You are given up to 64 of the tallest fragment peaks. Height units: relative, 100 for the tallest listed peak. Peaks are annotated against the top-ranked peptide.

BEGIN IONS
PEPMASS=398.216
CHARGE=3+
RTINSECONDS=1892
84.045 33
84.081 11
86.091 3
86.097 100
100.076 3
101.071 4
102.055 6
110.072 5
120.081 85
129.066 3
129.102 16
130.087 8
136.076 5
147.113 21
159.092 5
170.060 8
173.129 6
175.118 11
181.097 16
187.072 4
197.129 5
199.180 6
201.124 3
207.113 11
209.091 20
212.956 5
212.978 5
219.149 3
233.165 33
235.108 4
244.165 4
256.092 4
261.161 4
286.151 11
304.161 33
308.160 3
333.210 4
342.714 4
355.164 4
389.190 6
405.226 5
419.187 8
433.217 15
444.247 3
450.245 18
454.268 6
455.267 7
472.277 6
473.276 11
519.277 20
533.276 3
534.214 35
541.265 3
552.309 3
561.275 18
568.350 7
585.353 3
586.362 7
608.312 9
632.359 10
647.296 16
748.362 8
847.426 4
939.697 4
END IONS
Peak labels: 84.05 imm(E-H2O), 84.08 imm(K-NH3), 86.10 imm(L/I), 101.07 imm(Q), 102.06 imm(E), 120.08 imm(F), 129.10 y1-H2O, 130.09 y1-NH3, 147.11 y1, 286.15 b2, 333.21 y3, 405.23 a3, 433.22 b3, 444.25 y4-H2O, 519.28 y5, 561.28 b4, 632.36 y6
Assignment: REFQLGESVK
Confidence: 99%
Modified residues: none; Molecular formula: C52H85N15O17; Calculated mass: 1191.6248 Da; Bonds covered: 6 of 9; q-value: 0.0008; Protein match: G protein subunit alpha 13 (GNA13, G5E6P3); Taxon: Bos taurus; Stretches of unproven order: R1-E2, G6-E7, S8-V9

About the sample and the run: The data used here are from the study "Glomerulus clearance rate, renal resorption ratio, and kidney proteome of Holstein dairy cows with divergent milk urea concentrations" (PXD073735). The sample was obtained from Bos taurus. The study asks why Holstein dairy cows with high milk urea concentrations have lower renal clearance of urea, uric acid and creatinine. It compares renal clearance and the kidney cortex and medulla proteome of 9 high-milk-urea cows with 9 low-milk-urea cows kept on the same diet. Sample conditions: strain: German Holstein; material: kidney cortex and medulla; medium: total mixed ration, 15% crude protein. Digestion was done with trypsin. MS/MS acquired on Q Exactive HF.